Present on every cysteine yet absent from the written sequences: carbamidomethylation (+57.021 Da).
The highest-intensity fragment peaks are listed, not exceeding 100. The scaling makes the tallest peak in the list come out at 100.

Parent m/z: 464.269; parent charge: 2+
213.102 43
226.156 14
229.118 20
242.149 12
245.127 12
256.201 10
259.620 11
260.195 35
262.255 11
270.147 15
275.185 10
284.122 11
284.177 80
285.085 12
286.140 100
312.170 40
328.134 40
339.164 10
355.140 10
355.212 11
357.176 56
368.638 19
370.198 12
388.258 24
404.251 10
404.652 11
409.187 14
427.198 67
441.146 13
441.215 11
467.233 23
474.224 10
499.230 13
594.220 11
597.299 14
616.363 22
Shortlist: {"[+26.0157]-VWDIGALK": "probable, 90%"}
Modifications: an acetaldehyde adduct on the N-terminus | Theoretical neutral mass: 926.5226 Da | Share of listed intensity explained: 55% | Cleavages seen: 5 of 7 | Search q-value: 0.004 | Neutral mass: 926.523 Da | Residues whose order the peaks leave open: V1-W2, L7-K8
Fragment annotation:
  242.149 internal IGA
  260.195 y2
  284.177 a2
  286.140 internal DIG
  312.170 b2
  357.176 internal DIGA
  388.258 y4
  409.187 b3-H2O
  427.198 b3
  597.299 b5
  616.363 y6

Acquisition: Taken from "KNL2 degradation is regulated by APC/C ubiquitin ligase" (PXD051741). Organism of origin: Arabidopsis thaliana. Recorded for this sample: extract: IgG bead affinity purification, in-gel tryptic digest. Peptides were produced with trypsin as the protease. Instrument | maXis.